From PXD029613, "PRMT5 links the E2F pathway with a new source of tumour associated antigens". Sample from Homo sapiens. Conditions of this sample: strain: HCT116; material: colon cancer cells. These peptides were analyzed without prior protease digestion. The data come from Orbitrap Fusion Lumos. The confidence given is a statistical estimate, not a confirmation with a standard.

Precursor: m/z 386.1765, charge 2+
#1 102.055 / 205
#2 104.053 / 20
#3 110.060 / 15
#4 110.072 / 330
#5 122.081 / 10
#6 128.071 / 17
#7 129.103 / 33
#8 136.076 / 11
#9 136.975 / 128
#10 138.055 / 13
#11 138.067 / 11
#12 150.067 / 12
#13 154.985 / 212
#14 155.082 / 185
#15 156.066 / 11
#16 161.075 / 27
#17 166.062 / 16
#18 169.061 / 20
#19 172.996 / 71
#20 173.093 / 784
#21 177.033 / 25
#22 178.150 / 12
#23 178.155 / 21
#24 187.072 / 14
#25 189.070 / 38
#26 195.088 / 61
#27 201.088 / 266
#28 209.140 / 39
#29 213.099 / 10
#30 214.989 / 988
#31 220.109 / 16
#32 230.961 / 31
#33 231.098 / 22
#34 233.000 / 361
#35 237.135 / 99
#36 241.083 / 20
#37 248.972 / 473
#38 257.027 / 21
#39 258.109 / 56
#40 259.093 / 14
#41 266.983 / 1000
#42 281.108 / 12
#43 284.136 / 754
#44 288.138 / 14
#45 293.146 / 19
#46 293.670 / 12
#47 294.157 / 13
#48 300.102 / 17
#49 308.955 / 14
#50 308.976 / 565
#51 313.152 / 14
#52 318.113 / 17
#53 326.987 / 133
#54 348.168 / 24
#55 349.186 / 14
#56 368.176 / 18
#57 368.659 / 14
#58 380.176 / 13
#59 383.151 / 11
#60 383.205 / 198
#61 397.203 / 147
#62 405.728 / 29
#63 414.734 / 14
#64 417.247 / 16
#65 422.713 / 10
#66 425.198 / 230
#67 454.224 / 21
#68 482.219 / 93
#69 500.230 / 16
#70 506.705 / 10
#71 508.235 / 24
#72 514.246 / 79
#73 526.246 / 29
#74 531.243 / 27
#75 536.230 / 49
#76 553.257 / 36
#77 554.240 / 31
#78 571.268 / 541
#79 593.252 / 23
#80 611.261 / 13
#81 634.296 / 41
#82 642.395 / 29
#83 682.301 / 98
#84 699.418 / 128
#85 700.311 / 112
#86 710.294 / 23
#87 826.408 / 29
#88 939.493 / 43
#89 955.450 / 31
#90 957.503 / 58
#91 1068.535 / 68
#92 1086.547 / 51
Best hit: AEGMVHGA
Conf.: secure, 99%
Modifications: none; Molecular formula: C31H50N10O11S; Protein: Laminin subunit beta-2 (LAMB2, P55268); Neutral mass: 770.338 Da; Residues the ladder does not order: H6-G7
Peak annotations: 173.09 a2; 284.14 y3; 571.27 y6; 110.07 immonium H; 201.09 b2; 425.20 internal GMVH; 102.06 immonium E; 383.21 y4; 700.31 y7; 682.30 b7; 514.25 y5; 258.11 b3; 104.05 immonium M; 368.18 internal MVH; 300.10 internal EGM-H2O; 318.11 internal EGM; 288.14 internal GMV; 294.16 internal VHG